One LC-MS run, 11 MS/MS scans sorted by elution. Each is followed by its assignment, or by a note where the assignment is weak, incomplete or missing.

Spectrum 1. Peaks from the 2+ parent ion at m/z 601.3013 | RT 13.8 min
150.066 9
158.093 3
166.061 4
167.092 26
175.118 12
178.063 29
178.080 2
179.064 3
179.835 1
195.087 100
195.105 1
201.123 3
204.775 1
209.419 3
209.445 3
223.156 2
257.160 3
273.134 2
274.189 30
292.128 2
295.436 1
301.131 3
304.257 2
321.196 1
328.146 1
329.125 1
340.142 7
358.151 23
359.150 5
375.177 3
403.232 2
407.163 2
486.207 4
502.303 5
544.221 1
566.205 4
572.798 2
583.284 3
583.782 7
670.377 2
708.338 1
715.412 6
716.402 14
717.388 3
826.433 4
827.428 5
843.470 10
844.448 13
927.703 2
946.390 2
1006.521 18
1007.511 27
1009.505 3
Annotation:
mz,ion
158.093,y1-NH3
167.092,a2
175.118,y1
195.087,b2
257.160,y2-NH3
273.134,HY-CO internal
274.189,y2
292.128,YQ internal
301.131,HY internal
340.142,b3-H2O
358.151,b3
403.232,y3
486.207,b4
502.303,y4
572.798,y9²⁺
716.402,y6
826.433,y7-H2O
827.428,y7-NH3
844.448,y7
1007.511,y8
Assignment: GHYQN(deam)VVEVR
Confidence in the match: probable, 85%
Alternative assignments: GHYQ(deam)NVVEVR (outside chance, 10%)
Localization is not certain.
Calculated monoisotopic mass: 1200.5887 Da | Mass error: -0.6 ppm | Share of listed intensity explained: 67% | Source protein: Semenogelin-1 (SEMG1, P04279)

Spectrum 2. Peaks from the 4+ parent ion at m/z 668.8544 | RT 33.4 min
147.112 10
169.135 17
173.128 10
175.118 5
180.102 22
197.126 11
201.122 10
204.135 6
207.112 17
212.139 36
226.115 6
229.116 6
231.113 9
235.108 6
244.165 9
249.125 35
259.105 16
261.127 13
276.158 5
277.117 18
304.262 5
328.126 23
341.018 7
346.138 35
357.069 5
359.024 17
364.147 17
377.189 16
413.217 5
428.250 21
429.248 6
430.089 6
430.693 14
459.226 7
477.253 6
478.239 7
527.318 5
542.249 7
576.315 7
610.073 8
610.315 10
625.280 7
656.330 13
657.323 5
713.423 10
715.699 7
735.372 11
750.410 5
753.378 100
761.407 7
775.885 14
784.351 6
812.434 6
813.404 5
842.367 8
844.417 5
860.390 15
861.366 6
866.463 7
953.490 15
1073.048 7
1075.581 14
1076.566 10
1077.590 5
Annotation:
mz,ion
147.112,y1
207.112,y3²⁺
261.127,b2
276.158,y2
413.217,y3
576.315,b5
753.378,b13²⁺
812.434,y13²⁺
1073.048,b18²⁺
Assignment: LM(ox)TTLRNTTPNFVRC(cam)IIPNHEK as its M+1 isotope
Confidence in the match: uncertain, 45%

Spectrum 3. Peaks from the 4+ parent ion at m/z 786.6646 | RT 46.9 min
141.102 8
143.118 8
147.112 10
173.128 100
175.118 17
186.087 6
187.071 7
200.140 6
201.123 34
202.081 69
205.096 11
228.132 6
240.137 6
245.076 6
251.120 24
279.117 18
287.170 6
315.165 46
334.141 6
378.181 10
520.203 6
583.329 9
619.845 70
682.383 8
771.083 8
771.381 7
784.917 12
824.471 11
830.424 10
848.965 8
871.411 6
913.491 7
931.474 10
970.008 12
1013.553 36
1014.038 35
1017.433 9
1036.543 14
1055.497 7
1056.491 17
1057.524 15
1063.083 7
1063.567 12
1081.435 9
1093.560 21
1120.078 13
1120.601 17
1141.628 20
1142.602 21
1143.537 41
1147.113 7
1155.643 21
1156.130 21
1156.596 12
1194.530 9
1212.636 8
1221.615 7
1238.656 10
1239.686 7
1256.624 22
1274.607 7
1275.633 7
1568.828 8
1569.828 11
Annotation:
mz,ion
173.128,a2
175.118,y1
201.123,b2
334.141,FGE internal
583.329,y5
784.917,y15²⁺
824.471,y8
848.965,y16²⁺
913.491,y17²⁺
1013.553,y19²⁺
1036.543,y10
1063.083,y20²⁺
1093.560,y11
1147.113,y22-NH3²⁺
1221.615,y12
1238.656,y24-H2O²⁺
1568.828,y15
1569.828,y15 13C
Assignment: SIFGEDALANVSIEKPIHQGPDAAVTGHIR as its M+1 isotope
Confidence in the match: uncertain, 60%
Alternative assignments: SIFGEDALAN(deam)VSIEKPIHQGPDAAVTGHIR (outside chance, 20%)
A deamidated peptide is hard to tell from a heavier isotope of the unmodified one.

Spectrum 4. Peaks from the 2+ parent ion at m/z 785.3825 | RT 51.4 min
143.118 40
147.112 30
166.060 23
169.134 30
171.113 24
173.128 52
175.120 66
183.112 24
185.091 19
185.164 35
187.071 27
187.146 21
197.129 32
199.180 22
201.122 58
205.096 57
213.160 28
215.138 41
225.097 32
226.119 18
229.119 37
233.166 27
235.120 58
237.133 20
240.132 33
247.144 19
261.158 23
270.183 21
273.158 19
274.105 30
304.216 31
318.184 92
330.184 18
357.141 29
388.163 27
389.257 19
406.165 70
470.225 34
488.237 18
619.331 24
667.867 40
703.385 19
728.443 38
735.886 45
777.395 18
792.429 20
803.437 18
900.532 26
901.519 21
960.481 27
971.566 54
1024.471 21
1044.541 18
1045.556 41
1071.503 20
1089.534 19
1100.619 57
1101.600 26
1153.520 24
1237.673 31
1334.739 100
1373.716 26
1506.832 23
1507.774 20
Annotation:
mz,ion
205.096,b2
318.184,b3
388.163,y3-H2O
406.165,y3
1024.471,y9
1153.520,y10
Assignment: FGIVEGLM(ox)TTVHSY
Confidence in the match: favoured, 75%

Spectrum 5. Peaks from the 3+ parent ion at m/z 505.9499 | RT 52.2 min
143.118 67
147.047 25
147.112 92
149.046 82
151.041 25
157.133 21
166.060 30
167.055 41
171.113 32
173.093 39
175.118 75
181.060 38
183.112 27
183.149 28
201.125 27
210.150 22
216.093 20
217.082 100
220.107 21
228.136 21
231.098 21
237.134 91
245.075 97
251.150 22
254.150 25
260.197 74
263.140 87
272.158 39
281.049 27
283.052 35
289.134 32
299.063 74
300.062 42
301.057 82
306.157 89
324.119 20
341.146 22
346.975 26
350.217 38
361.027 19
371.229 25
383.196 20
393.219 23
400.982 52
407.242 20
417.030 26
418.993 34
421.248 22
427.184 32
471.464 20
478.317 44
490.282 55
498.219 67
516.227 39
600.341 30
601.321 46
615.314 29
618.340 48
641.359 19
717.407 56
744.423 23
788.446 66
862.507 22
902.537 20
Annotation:
mz,ion
147.112,y1
217.082,a2
237.134,y4-NH3²⁺
245.075,b2
254.150,VTA-H2O internal
260.197,y2
272.158,VTA internal
371.229,y3-H2O
427.184,b4-H2O
490.282,y4
498.219,b5-H2O
516.227,b5
600.341,y5-H2O
601.321,y5-NH3
618.340,y5
717.407,y6
788.446,y7
Assignment: DEVTAVLAVQTELK
Confidence in the match: secure, 99%
Calculated monoisotopic mass: 1514.8192 Da | Mass error: +5.7 ppm | Share of listed intensity explained: 37% | Source protein: Prolactin-inducible protein (PIP, P12273)

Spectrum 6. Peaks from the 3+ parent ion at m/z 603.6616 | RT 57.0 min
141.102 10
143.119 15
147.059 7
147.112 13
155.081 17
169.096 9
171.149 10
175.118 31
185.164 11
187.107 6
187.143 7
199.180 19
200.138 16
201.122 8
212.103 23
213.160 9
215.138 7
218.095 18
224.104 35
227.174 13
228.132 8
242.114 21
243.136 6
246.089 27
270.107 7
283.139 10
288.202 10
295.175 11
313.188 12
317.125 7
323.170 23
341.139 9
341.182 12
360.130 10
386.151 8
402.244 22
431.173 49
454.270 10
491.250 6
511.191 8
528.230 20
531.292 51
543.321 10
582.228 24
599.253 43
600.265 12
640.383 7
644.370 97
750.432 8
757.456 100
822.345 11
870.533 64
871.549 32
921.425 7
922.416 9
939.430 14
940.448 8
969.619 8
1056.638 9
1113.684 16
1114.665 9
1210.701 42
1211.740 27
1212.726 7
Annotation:
mz,ion
141.102,PA-CO internal
155.081,PG internal
169.096,PA internal
175.118,y1
185.164,VI-CO internal
187.107,SV internal
199.180,IL-CO internal
200.138,NL-CO internal
212.103,NP internal
213.160,VI internal
218.095,a2
224.104,PGS-H2O internal
227.174,IL internal
228.132,NL internal
242.114,PGS internal
246.089,b2
283.139,ANP internal
288.202,y2
317.125,b3
323.170,PAPG internal
341.182,PGSV internal
360.130,C(pam)AN internal
402.244,y3
431.173,b4
511.191,b5-NH3
528.230,b5
531.292,y4
582.228,b6-NH3
599.253,b6
644.370,y5
757.456,y6
822.345,b9-H2O
870.533,y7
921.425,b10-H2O
922.416,b10-NH3
939.430,b10
969.619,y8
1056.638,y9
1113.684,y10
1210.701,y11
Assignment: AC(pam)ANPAPGSVILLENLR
Confidence in the match: favoured, 75%

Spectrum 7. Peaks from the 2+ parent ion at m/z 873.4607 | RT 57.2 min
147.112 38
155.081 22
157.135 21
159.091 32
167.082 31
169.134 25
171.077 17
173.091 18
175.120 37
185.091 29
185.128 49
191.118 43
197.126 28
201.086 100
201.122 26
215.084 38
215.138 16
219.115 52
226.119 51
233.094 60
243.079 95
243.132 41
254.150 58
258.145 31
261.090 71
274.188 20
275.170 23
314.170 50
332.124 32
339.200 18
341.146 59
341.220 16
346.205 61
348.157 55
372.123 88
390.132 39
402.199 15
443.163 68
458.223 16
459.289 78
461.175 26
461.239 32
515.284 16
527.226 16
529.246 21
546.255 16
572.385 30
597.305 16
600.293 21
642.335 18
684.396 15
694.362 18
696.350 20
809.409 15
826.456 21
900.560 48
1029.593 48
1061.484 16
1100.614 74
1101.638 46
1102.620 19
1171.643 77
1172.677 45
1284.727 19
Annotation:
mz,ion
147.112,y1
233.094,a2
243.079,b2-H2O
258.145,y2-NH3
261.090,b2
275.170,y2
314.170,EAL internal
332.124,MEA internal
346.205,y3
372.123,b3-H2O
390.132,b3
443.163,b4-H2O
458.223,ETNL internal
459.289,y4
461.175,b4
572.385,y5
900.560,y8
1029.593,y9
1100.614,y10
1284.727,y12
Assignment: EMEALAAETNLLLAQK as its M+1 isotope
Confidence in the match: secure, 99%
Calculated monoisotopic mass: 1743.9077 Da | Share of listed intensity explained: 42% | Source protein: Tektin-4 (TEKT4, Q8WW24)

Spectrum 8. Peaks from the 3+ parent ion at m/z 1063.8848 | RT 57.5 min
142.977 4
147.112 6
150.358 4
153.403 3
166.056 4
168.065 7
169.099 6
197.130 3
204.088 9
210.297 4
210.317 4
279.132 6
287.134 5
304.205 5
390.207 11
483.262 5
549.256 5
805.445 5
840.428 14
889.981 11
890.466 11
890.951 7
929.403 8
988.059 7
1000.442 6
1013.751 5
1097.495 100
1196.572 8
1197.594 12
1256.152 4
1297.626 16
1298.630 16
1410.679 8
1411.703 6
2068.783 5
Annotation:
mz,ion
197.130,PV internal
287.134,TNA internal
390.207,y3
549.256,y9²⁺
840.428,b16²⁺
889.981,b17²⁺
890.466,b8
929.403,y7
1000.442,y8
1097.495,y9
1196.572,y10
1297.626,y11
1298.630,y11 13C
1410.679,y12
Assignment: LKETAEAFLGHPVTNAVITVPAYFNDSQR as its M+1 isotope
Confidence in the match: probable, 90%
Calculated monoisotopic mass: 3187.6302 Da | Share of listed intensity explained: 65% | Source protein: Heat shock 70 kDa protein 1-like (HSPA1L, P34931)

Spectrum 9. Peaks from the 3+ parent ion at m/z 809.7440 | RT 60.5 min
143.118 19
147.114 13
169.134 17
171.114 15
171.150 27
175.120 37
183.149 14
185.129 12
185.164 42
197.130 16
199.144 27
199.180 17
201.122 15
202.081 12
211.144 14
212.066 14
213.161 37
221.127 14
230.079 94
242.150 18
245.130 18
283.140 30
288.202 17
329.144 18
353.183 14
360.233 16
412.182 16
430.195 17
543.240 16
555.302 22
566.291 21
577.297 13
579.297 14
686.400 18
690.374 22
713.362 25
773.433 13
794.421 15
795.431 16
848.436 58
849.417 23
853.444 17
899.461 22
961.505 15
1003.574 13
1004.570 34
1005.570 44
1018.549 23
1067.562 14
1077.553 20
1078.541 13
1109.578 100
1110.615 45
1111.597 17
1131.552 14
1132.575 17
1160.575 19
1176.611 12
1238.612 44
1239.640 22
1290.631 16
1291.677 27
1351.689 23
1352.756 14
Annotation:
mz,ion
175.120,y1
202.081,a2
212.066,b2-H2O
230.079,b2
242.150,GAL internal
329.144,b3
412.182,b4-H2O
430.195,b4
543.240,y4
555.302,y10²⁺
713.362,y6
899.461,y8
1109.578,y10
1238.612,y11
1351.689,y12
Assignment: DNVTFEEGALIEPLSVGIHAC(cam)R
Confidence in the match: probable, 90%
Calculated monoisotopic mass: 2426.1900 Da | Mass error: +8.3 ppm | Share of listed intensity explained: 32% | Source protein: Sorbitol dehydrogenase (SORD, Q00796)

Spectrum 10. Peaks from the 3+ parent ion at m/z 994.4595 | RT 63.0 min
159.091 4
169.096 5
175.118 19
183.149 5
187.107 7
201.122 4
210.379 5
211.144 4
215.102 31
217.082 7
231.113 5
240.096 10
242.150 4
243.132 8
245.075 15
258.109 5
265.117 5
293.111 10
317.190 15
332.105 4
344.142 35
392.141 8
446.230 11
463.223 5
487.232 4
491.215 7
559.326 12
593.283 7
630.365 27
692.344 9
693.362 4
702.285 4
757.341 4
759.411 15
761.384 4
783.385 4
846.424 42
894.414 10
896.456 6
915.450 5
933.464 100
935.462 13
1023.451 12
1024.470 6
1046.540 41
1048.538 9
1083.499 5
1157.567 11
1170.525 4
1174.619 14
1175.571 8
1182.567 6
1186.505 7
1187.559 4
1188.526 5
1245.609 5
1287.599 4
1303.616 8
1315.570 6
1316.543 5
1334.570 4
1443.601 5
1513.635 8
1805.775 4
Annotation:
mz,ion
175.118,y1
183.149,PL-CO internal
187.107,a2
201.122,LS internal
211.144,PL internal
215.102,b2
217.082,SE internal
240.096,EQ-H2O internal
242.150,QL internal
245.075,DE internal
258.109,EQ internal
317.190,y3
344.142,b3
446.230,y4
463.223,a4
491.215,b4
559.326,y5
593.283,PLGGHM internal
630.365,y6
757.341,b14²⁺
759.411,y7
846.424,y8
915.450,y9-H2O
933.464,y9
1046.540,y10
1083.499,b10
1157.567,y11-NH3
1174.619,y11
1182.567,b11
1187.559,y22-H2O²⁺
1513.635,b14
1805.775,b16
Assignment: VDEFPLGGHMVSDEYEQLSSEALEAAR as its M+2 isotope
Confidence in the match: secure, 98%
Calculated monoisotopic mass: 2978.3604 Da | Share of listed intensity explained: 71% | Source protein: Ribosomal protein uL16-like (RPL10L, Q96L21)

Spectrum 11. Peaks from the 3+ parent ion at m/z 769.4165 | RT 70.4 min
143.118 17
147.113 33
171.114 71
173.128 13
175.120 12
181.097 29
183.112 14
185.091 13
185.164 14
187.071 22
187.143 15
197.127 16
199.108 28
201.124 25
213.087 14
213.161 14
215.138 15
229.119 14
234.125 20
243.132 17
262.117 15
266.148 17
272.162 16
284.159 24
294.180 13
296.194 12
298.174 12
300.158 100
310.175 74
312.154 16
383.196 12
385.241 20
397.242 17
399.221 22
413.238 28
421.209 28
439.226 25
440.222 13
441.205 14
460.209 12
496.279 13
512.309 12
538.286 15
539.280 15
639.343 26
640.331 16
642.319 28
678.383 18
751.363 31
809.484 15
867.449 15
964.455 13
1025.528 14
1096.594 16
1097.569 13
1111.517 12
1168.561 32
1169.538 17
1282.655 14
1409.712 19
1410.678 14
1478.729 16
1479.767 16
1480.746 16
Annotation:
mz,ion
143.118,a2
147.113,y1
171.114,b2
173.128,VT-CO internal
181.097,PT-H2O internal
183.112,VT-H2O internal
185.164,IV-CO internal
187.071,GE internal
187.143,TI-CO internal
199.108,PT internal
201.124,VT internal
213.161,IV internal
215.138,TI internal
229.119,VE internal
272.162,a3
300.158,b3
310.175,y2
413.238,b4
421.209,y3-H2O
439.226,y3
512.309,b5
538.286,y4
639.343,y5
751.363,y6-NH3
809.484,b8-H2O
867.449,y7
964.455,y8
1111.517,y9
1168.561,y10
Assignment: LGEIVTTIPTIGFN(-nh3)VETVEYK
Confidence in the match: favoured, 75%

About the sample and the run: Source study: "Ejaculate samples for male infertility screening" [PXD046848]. The sample originates from Homo sapiens. Experimental condition: material: spermatozoa; clinical group: healthy normozoospermic fertile. Digestion enzyme: trypsin. Source instrument: Q Exactive HF.